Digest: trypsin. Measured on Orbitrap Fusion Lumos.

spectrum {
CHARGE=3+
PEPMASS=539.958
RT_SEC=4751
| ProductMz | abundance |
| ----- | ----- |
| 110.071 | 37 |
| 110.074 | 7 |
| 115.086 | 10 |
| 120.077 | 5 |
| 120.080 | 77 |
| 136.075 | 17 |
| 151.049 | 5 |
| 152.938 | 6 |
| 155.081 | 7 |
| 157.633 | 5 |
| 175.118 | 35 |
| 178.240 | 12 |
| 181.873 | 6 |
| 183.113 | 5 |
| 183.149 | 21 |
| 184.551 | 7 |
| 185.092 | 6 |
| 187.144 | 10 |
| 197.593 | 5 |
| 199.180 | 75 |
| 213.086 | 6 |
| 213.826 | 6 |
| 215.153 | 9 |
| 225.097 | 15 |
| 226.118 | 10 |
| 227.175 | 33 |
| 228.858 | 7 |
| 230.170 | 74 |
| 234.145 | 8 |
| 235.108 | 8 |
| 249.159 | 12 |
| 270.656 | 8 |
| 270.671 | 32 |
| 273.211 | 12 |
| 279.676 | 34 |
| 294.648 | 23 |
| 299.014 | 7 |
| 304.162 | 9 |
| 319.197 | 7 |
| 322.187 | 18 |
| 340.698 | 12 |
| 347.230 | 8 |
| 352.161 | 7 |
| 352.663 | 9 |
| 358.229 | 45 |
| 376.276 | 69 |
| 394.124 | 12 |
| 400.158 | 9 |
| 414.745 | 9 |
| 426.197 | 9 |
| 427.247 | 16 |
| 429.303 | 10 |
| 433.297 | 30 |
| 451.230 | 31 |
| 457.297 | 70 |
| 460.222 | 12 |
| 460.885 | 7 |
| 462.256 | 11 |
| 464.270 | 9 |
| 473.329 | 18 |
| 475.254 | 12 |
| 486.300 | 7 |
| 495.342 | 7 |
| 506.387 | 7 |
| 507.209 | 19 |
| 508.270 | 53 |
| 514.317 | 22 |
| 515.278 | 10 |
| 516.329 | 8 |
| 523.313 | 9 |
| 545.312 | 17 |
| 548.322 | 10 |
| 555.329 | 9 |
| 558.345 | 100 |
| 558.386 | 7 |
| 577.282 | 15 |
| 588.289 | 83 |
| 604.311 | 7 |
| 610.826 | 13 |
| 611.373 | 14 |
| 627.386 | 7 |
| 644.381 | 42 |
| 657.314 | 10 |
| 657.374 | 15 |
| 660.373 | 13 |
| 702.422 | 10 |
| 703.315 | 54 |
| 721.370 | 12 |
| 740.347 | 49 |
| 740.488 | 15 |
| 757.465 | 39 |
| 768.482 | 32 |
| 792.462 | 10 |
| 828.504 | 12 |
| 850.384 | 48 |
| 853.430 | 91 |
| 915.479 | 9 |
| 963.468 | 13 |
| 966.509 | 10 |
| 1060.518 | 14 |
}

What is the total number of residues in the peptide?
It has 11 residues.

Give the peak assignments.
b3 (558.345) | y4 (588.289) | imm F (120.080) | whole tag (230.170) | b2 (457.297) | y5 (703.315) | y6 (850.384) | b1 (358.229) | imm H (110.071) | y1 (175.118) | b5 (768.482) | y3 (451.230) | y4^2 (294.648) | a5 (740.488) | y8 (1060.518) | y7 (963.468) | y3^2 (226.118) | a2 (429.303) | y2 (304.162) | y5^2 (352.161)

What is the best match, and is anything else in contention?
- (tmt)-QVTPLFN(deam)HFER (confidence 99%)

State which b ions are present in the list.
b1, b2, b3 and b5.

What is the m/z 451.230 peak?
Assignment for m/z 451.230: y3, i.e. the last 3 residues (FER), charge 1+.